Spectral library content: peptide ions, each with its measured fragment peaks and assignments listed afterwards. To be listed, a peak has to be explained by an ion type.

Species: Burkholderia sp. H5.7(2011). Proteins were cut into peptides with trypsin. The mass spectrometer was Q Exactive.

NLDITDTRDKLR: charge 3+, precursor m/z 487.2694
175.119	33 y1
200.139	49 a2
228.133	13 b2
335.702	10 y5-NH3²⁺
394.740	66 y6²⁺
416.296	9 y3
452.253	11 y7²⁺
502.777	21 y8²⁺
559.320	41 y9²⁺
607.826	7 y10-H2O²⁺
608.323	11 y10-NH3²⁺
616.832	100 y10²⁺
673.376	8 y11²⁺
How sure: very high, 99%